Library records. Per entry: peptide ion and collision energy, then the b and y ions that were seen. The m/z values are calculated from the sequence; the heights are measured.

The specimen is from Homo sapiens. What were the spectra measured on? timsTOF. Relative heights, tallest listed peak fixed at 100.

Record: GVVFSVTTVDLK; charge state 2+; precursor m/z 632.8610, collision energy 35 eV
256.166	31	b3
260.197	43	y2
375.224	34	y3
474.292	100	y4
490.266	19	b5
575.340	26	y5
589.334	21	b6
676.388	30	y6
775.456	40	y7
862.488	61	y8
1009.556	64	y9
1108.625	35	y10

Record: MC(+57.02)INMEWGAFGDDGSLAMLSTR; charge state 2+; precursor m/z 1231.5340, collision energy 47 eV
276.167	85	y2
363.199	68	y3
476.283	82	y4
519.205	96	b4
607.323	100	y5
650.246	39	b5
678.360	55	y6
779.288	48	b6
935.498	91	y9
965.368	82	b7
1022.389	28	b8
1050.525	74	y10
1093.426	34	b9
1165.552	68	y11
1222.573	73	y12
1240.495	38	b10
1297.516	32	b11
1369.642	44	y13
1440.679	80	y14

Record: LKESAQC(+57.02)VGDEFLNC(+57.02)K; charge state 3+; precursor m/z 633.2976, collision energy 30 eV
409.197	33	b7^2+
421.186	39	y3
458.261	32	b4
458.731	40	b8^2+
487.242	51	b9^2+
529.298	42	b5
534.270	57	y4
541.253	33	y9^2+
609.277	100	b11^2+
621.268	27	y10^2+
657.357	24	b6
681.339	28	y5
685.297	37	y11^2+
796.375	35	b14^2+
810.381	29	y6
817.387	24	b7
892.901	38	y15^2+
916.456	10	b8
925.408	31	y7
982.430	17	y8
1081.498	33	y9
1088.504	21	b10
1364.615	31	b12

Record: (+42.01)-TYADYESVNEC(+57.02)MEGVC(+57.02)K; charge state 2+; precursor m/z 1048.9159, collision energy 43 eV
307.129	39	b2
307.143	77	y2
378.166	72	b3
406.212	45	y3
463.233	25	y4
493.193	100	b4
592.276	52	y5
656.256	34	b5
723.316	69	y6
785.299	54	b6
872.331	27	b7
883.347	51	y7
1012.390	47	y8
1126.433	95	y9
1214.485	42	b10
1225.501	26	y10
1312.533	31	y11
1441.576	26	y12

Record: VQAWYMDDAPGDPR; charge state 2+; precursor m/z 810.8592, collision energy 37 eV
228.134	54	b2
272.172	67	y2
299.171	71	b3
387.199	56	y3
444.220	19	y4
485.251	100	b4
541.273	31	y5
612.310	48	y6
648.314	19	b5
727.337	78	y7
779.354	36	b6
842.364	81	y8
894.381	42	b7
973.404	19	y9
1009.408	25	b8
1080.446	18	b9
1136.468	55	y10
1234.520	28	b11
1322.547	20	y11
1349.547	44	b12
1393.584	37	y12

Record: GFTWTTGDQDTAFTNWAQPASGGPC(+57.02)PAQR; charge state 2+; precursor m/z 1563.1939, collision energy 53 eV
471.267	80	y4
866.368	36	b8
1097.516	74	y11
1210.501	100	b11
1296.611	64	y13
1482.691	33	y14